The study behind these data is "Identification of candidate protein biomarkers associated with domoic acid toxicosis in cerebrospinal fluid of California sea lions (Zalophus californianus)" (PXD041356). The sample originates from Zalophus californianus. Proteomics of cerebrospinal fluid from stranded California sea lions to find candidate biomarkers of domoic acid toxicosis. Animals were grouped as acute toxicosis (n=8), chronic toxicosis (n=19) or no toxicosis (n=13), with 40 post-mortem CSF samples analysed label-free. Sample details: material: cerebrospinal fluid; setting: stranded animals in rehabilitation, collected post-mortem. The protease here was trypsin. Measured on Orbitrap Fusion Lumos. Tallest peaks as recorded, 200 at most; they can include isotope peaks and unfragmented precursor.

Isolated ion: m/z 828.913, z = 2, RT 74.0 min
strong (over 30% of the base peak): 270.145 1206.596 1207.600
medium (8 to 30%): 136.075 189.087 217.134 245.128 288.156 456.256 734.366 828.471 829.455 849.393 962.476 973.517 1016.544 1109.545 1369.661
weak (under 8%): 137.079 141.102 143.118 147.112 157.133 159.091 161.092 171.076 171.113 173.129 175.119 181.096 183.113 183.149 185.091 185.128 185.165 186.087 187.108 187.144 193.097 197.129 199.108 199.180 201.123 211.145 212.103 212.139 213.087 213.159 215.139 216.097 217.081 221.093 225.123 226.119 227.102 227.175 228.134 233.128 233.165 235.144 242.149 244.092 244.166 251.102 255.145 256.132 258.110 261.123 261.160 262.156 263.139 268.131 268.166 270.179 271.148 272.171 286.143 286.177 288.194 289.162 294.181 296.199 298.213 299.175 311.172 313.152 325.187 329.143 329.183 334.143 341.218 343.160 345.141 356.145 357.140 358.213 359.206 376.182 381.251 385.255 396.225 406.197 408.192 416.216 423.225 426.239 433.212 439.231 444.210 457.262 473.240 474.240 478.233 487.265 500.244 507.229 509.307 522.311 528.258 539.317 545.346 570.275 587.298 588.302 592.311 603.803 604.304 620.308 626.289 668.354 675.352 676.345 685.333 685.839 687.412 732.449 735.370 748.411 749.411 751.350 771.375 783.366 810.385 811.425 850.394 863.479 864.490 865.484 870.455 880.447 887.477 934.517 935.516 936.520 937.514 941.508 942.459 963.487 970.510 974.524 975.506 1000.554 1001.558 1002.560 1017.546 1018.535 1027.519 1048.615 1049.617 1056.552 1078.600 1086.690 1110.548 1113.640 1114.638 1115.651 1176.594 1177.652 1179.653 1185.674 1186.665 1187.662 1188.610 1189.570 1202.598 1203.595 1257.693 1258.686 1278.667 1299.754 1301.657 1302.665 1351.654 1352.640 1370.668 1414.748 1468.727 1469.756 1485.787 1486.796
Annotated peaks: y1 +R = 175.119, y2 +P = 272.171, y3 +S = 359.206, y4 +P = 456.256, y5 +M = 587.298, y6 +F = 734.366, y7 +D = 849.393, y8 +L = 962.476, y9 +F = 1109.545, y10 +P = 1206.596, y10^2 = 603.803, y11 +Y = 1369.661, y11^2 = 685.333, y12 +V = 1468.727, b2 +TS = 189.087, b3 +V = 288.156, y2-17 = 255.145, y4-17 = 439.231, y5-17 = 570.275, y10-17 = 1189.570, y11-18 = 1351.654, y11-17 = 1352.640, b2-18 = 171.076, b3-18 = 270.145, b4-18 = 433.212, a2 = 161.092, int PS = 185.091, int SV = 187.108, int PF-28 = 217.134, int YP-28 = 233.128, int FL-28 = 233.165, int VY-28 = 235.144, int PF = 245.128, int YP = 261.123, int FL = 261.160, int VY = 263.139, int PFL = 358.213, int YPF = 408.192, int PFLD = 473.240, int LDFM = 507.229, int PFLDF = 620.308, int PFLDFM = 751.350, immonium Y = 136.075, immonium Y 13C = 137.079, b3-18 13C = 271.148, b3 13C = 289.162, y4 13C = 457.262, int PFLD 13C = 474.240, y5 13C = 588.302, y10^2 13C = 604.304, y11^2 13C = 685.839, y6 13C = 735.370, y7 13C = 850.394, y8 13C = 963.487, y9 13C = 1110.548, y10 13C = 1207.600, y11 13C = 1370.668
Interpretation: TSVYPFLDFMPSPR 0.99
Mods: none; Molecular formula: C78H113N17O21S; Calculated mass: 1655.8018 Da; Share of listed intensity explained: 61%; Cleavages seen: 12 of 13; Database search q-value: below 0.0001